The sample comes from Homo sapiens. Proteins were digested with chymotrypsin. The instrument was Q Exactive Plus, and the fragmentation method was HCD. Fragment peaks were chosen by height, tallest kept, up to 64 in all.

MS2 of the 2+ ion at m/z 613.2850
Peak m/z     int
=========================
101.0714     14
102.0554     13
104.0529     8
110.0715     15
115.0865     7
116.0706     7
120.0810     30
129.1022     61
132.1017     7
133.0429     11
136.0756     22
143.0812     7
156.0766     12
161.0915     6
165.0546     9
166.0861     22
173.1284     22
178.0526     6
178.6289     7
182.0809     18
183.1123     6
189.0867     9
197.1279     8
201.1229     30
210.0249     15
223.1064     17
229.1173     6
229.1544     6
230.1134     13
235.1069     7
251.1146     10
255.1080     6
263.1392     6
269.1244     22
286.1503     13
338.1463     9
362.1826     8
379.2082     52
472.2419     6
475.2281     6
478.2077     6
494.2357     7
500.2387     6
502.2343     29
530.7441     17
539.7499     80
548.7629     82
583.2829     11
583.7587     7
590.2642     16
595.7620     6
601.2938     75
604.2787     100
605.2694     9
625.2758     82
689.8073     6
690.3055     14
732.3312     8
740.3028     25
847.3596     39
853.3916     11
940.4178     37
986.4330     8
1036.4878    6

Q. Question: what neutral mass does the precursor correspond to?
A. 1224.555 Da [(m/z − 1.00728) × 2].

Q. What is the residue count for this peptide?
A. The peptide is 10 residues long.

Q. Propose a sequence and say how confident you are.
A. ERSIDMDRGF
Match confidence: very strong, 99%

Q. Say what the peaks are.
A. a1 102.0554; Imm-M 104.0529; Imm-F 120.0810; y1 166.0861; int SI-CO 173.1284; int SI-H2O 183.1123; int SI 201.1229; y2 223.1064; int ID 229.1173; b2-NH3 269.1244; b2 286.1503; y3-NH3 362.1826; y3 379.2082; y4 494.2357; b8++ 502.2343; b9++ 530.7441; y9++ 548.7629; b5-H2O 583.2829; b5 601.2938; precursor-H2O++ 604.2787; y5 625.2758; b6 732.3312; y6 740.3028; b7 847.3596; y7 853.3916; y8 940.4178; b8-NH3 986.4330

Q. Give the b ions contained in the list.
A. b2, b5, b6, b7, b8 and b9.

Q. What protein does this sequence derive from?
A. Myelin expression factor 2 (MYEF2, Q9P2K5), residues 496 to 505.

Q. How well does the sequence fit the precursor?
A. The error is -0.2 ppm, given a calculated m/z of 613.2851.